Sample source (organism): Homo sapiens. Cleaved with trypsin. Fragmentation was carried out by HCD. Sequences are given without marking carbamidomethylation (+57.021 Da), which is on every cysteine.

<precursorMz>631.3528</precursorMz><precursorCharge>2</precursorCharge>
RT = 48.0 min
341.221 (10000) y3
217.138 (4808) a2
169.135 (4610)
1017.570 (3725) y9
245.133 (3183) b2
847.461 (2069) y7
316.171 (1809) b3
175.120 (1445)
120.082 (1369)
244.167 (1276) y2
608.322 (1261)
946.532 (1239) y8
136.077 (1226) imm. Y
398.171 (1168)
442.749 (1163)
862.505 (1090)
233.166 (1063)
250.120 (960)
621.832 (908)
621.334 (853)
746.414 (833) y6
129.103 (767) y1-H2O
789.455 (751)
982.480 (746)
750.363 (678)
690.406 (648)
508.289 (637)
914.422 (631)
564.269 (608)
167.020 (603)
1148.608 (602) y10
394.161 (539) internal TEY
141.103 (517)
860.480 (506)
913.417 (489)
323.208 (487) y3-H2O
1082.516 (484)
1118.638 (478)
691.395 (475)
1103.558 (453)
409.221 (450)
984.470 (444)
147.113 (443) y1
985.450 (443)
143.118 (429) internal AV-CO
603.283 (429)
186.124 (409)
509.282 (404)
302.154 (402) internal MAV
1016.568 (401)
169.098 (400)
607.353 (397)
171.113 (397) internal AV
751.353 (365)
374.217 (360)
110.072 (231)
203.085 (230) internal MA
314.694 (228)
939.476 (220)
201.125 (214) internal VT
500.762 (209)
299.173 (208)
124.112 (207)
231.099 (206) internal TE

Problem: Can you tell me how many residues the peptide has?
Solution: It has 11 residues.

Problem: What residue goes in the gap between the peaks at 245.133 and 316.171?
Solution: Observed 71.038, residue mass 71.037, matched to alanine (A).

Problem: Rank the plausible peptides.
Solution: LMAVTEYIPPK
Est. probability: 0.99
Lower-ranked matches: -

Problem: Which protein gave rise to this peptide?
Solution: Large ribosomal subunit protein uL10m (MRPL10, Q7Z7H8), residues 47 to 57.

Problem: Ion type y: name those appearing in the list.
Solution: y1, y2, y3, y6, y7, y8, y9 and y10.